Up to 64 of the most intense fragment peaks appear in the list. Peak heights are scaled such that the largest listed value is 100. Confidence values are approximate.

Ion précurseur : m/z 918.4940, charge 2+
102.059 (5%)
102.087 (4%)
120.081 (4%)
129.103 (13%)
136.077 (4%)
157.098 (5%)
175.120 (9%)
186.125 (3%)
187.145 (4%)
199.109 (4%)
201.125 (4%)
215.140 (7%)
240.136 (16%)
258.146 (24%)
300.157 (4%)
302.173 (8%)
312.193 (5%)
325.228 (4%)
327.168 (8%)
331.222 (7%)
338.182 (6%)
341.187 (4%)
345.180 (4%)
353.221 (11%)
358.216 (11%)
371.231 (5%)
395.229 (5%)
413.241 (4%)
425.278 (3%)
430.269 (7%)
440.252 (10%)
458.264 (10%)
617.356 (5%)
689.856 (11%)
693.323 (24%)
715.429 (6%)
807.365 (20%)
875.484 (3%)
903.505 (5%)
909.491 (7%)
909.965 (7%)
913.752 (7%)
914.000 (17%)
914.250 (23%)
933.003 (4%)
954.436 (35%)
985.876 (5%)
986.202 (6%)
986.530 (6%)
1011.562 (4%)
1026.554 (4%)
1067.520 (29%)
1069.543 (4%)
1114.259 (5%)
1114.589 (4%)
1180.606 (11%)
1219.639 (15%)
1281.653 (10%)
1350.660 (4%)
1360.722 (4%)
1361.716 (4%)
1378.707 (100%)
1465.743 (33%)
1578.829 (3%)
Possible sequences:
1. GVTLSPTLLFNPEEYR (90%)
Theoretical neutral mass: 1834.9465 Da | Matched intensity: 68% | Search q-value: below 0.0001 | Source protein: AhpF family protein/thioredoxin reductase (DVU_0283, Q72FD1) | Location: 180-195 | Protein's organism: Nitratidesulfovibrio vulgaris
Fragment matches: 120.08 imm F; 129.10 a2; 136.08 imm Y; 157.10 b2; 175.12 y1; 187.15 internal TL-CO; 199.11 internal PT; 201.13 internal VT; 215.14 internal TL; 240.14 b3-H2O; 258.15 b3; 302.17 internal TLS; 312.19 internal PTL; 338.18 y2; 353.22 b4-H2O; 371.23 b4; 425.28 internal PTLL; 430.27 a5; 440.25 b5-H2O; 458.26 b5; 689.86 y11^2; 693.32 y5; 807.37 y6; 909.97 parent-NH3^2; 954.44 y7; 1067.52 y8; 1180.61 y9; 1281.65 y10; 1378.71 y11; 1465.74 y12; 1578.83 y13

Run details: Species listed for the study: Nitratidesulfovibrio vulgaris str. Hildenborough and Methanococcus maripaludis S2. Stationary-phase cells pelleted, washed, sonicated in Tris; 100 µg protein reduced, alkylated and trypsin-digested by protein aggregation capture; peptides analysed by EASY nanoLC1000 with Orbitrap Exploris 480 MS/MS, label-free. Digestion was done with trypsin. Acquisition: HCD on Orbitrap Exploris 480.